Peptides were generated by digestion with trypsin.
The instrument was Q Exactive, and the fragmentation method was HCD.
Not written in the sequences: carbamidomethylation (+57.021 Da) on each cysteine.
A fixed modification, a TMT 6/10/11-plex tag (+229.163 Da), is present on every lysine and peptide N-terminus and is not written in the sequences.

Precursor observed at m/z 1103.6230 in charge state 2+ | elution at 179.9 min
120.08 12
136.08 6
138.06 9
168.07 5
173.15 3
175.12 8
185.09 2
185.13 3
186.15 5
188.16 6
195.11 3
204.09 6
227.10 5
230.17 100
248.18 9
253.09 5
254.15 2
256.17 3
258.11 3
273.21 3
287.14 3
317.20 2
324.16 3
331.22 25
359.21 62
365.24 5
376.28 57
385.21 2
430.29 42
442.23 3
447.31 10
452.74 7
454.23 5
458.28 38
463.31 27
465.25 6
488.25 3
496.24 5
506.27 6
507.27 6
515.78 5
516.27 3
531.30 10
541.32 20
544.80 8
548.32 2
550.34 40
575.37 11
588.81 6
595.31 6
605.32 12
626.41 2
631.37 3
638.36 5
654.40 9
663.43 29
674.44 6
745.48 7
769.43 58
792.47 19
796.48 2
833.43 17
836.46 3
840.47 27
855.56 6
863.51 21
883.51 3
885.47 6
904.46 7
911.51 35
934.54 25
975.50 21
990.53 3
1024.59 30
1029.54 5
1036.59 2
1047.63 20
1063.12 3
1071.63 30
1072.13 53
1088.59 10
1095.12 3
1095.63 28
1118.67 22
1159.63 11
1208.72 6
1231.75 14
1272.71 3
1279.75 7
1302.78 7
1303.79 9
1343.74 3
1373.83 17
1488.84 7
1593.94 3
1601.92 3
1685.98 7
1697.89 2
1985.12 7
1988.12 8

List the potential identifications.
EVM(+15.99)LDAALALAAEISSK [99%]

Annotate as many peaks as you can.
y(1): 376.28
y(2): 463.31
y(3): 550.34
y(4): 663.43
y(5): 792.47
y(6): 863.51
y(7): 934.54
y(8): 1047.63
y(9): 1118.67
y(10): 1231.75
y(11): 1302.78
y(12): 1373.83
y(13): 1488.84
b(1): 359.21
b(2): 458.28
b(3): 605.32
b(5): 833.43
b(6): 904.46
b(7): 975.50
b(8): 1088.59
b(9): 1159.63
b(10): 1272.71
b(11): 1343.74
b(3)-CH4SO: 541.32
b(4)-CH4SO: 654.40
b(5)-CH4SO: 769.43
b(6)-CH4SO: 840.47
b(7)-CH4SO: 911.51
b(8)-CH4SO: 1024.59
b(9)-CH4SO: 1095.63
b(10)-CH4SO: 1208.72
b(11)-CH4SO: 1279.75
a(1): 331.22
a(2): 430.29
precursor-CH4SO++: 1071.63
precursor-NH3++: 1095.12
internal AL: 185.13
internal AAL: 256.17
internal DAA: 258.11
internal LAAE: 385.21
tag ion: 230.17
precursor-CH4SO++ 13C: 1072.13
y(11) 13C: 1303.79

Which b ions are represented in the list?
b1, b2, b3, b5, b6, b7, b8, b9, b10 and b11.

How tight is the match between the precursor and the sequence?
Error in ppm: -0.8 (calculated m/z 1103.6239).

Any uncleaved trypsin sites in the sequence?
The peptide contains none.